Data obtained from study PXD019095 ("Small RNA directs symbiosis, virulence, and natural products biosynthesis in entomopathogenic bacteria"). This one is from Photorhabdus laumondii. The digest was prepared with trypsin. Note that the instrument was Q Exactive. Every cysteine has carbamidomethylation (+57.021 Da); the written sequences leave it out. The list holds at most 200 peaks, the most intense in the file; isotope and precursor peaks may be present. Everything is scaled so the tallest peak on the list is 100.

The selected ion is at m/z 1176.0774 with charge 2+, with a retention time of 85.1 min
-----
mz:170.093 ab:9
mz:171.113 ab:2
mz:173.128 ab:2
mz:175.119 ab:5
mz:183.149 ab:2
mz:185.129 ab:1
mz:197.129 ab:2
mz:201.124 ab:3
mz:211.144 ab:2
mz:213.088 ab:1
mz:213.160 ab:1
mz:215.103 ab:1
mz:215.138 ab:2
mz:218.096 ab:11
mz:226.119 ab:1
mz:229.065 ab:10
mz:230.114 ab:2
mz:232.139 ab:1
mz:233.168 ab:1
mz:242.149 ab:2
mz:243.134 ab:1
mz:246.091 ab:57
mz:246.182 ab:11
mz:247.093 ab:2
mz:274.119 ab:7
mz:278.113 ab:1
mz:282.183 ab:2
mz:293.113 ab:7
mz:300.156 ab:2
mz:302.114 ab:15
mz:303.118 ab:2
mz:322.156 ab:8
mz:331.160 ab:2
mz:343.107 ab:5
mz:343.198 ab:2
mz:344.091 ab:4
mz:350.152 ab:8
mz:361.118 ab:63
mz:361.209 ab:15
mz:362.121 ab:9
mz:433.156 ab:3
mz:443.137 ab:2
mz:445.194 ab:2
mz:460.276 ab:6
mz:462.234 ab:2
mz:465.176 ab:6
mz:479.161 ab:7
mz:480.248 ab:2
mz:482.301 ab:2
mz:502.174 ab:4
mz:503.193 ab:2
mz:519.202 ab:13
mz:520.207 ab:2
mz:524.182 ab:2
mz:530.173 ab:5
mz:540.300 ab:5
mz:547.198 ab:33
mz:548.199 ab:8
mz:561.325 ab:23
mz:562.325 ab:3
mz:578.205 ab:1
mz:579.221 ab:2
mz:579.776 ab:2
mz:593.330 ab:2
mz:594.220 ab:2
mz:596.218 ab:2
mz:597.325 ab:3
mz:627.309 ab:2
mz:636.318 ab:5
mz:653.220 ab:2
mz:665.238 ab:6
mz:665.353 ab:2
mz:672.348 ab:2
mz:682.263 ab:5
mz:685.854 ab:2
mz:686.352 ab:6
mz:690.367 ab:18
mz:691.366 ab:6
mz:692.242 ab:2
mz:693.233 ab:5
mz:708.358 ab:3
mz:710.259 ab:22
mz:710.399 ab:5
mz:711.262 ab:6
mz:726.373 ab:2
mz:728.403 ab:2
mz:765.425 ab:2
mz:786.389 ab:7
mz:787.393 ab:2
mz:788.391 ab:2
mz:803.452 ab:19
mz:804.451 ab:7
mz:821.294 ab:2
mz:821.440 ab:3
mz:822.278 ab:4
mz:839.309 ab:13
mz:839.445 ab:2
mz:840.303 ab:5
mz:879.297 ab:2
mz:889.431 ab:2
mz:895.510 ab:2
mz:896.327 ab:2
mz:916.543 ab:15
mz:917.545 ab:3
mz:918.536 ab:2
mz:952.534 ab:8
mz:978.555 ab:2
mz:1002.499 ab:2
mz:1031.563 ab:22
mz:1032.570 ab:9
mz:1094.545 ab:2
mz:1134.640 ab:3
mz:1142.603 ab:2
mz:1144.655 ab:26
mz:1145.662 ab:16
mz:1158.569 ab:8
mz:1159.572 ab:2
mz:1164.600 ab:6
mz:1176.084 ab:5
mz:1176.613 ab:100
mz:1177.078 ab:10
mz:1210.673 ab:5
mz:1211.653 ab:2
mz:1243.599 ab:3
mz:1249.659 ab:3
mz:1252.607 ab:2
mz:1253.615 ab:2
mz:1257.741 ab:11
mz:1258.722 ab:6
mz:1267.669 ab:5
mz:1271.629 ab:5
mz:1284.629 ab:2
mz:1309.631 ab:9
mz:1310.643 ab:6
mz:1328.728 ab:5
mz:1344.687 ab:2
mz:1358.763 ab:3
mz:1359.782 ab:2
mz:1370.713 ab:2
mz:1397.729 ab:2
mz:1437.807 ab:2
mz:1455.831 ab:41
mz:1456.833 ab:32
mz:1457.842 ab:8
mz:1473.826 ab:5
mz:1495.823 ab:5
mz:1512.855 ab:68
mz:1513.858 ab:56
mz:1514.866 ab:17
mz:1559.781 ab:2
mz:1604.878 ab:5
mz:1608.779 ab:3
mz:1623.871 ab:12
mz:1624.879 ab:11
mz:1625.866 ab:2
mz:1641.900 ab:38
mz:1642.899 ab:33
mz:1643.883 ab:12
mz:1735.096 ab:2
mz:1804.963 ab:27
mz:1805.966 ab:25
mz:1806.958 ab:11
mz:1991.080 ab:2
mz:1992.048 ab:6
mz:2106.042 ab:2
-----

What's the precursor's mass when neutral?
(m/z − 1.00728) × 2 = 2350.140 Da.

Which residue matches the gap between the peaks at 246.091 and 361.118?
The observed gap, 115.027, agrees with the residue mass of aspartate (D), 115.027.

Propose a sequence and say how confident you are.
NMDWYEGPTLLDILETVDVK
Certainty: very high

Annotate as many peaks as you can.
173.128 -> internal TV-CO; 197.129 -> internal TL-H2O; 201.124 -> internal TV; 215.103 -> internal VD; 215.138 -> internal TL; 218.096 -> a2; 229.065 -> b2-NH3; 243.134 -> internal LE; 246.091 -> b2; 246.182 -> y2; 247.093 -> b2 iso1; 274.119 -> internal DW-CO; 293.113 -> internal YE; 302.114 -> internal DW; 303.118 -> internal DW iso1; 322.156 -> internal WY-CO; 343.107 -> b3-H2O; 343.198 -> y3-H2O; 344.091 -> b3-NH3; 350.152 -> internal WY; 361.118 -> b3; 361.209 -> y3; 362.121 -> b3 iso1; 433.156 -> internal MDW; 445.194 -> internal ETVD; 460.276 -> y4; 465.176 -> internal DWY; 519.202 -> a4; 520.207 -> a4 iso1; 530.173 -> b4-NH3; 540.300 -> internal PTLLD; 547.198 -> b4; 548.199 -> b4 iso1; 561.325 -> y5; 562.325 -> y5 iso1; 594.220 -> internal DWYE; 596.218 -> internal MDWY; 682.263 -> a5; 690.367 -> y6; 691.366 -> y6 iso1; 693.233 -> b5-NH3; 710.259 -> b5; 711.262 -> b5 iso1; 803.452 -> y7; 804.451 -> y7 iso1; 821.294 -> b6-H2O; 822.278 -> b6-NH3; 839.309 -> b6; 840.303 -> b6 iso1; 879.297 -> b7-NH3; 896.327 -> b7; 916.543 -> y8; 917.545 -> y8 iso1; 918.536 -> y8 iso2; 1031.563 -> y9; 1032.570 -> y9 iso1; 1144.655 -> y10; 1145.662 -> y10 iso1; 1176.084 -> precursor^2+; 1257.741 -> y11; 1455.831 -> y13; 1456.833 -> y13 iso1; 1457.842 -> y13 iso2; 1495.823 -> y14-NH3; 1512.855 -> y14; 1513.858 -> y14 iso1; 1514.866 -> y14 iso2; 1623.871 -> y15-H2O; 1624.879 -> y15-H2O iso1; 1625.866 -> y15-H2O iso2; 1641.900 -> y15; 1642.899 -> y15 iso1; 1643.883 -> y15 iso2; 1804.963 -> y16; 1805.966 -> y16 iso1; 1806.958 -> y16 iso2

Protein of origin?
Sulfate adenylyltransferase subunit 1 (cysN, Q7N8L0), residues 224 to 243.

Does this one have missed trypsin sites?
None present.

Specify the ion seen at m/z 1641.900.
The peak at m/z 1641.900 belongs to y15, i.e. the last 15 residues (EGPTLLDILETVDVK), charge 1+.